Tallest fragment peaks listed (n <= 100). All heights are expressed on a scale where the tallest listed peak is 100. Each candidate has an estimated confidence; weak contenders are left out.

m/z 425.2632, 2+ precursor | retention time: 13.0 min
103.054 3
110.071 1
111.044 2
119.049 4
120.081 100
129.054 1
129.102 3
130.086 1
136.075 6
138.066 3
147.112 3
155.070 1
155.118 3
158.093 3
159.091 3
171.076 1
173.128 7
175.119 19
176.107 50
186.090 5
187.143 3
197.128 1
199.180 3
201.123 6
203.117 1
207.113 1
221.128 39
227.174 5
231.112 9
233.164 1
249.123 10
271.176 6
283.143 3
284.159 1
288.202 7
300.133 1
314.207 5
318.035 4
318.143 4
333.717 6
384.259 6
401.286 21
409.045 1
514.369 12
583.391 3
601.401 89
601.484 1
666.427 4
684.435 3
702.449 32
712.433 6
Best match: FTSILIR
Estimated probability: 0.99
Calculated mass: 848.5120 Da
Error: -0.2 ppm
Explained intensity: 75%
Backbone bonds with an ion: 6 of 6
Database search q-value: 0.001
Protein: TPR repeat-containing protein DDB_G0287407 (DDB_G0287407, Q54KD0)
Observed mass: 848.512 Da
Order not shown by the fragments: none
Fragment ions: 120.081 is F immonium, 158.093 is y1-NH3, 173.128 is int SI-CO, 175.119 is y1, 199.180 is int IL-CO, 201.123 is int SI, 221.128 is a2, 227.174 is int IL, 231.112 is b2-H2O, 249.123 is b2, 271.176 is y2-NH3, 288.202 is y2, 314.207 is int SIL, 318.143 is b3-H2O, 384.259 is y3-NH3, 401.286 is y3, 514.369 is y4, 583.391 is y5-H2O, 601.401 is y5, 684.435 is y6-H2O, 702.449 is y6

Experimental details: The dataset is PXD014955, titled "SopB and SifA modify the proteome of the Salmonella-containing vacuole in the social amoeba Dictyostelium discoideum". Organisms in this study: Dictyostelium discoideum and Salmonella enterica subsp. enterica serovar Typhimurium str. 14028S. Experimental condition: fraction: gel slice 1. Digestion: trypsin. Instrument: Q Exactive, HCD.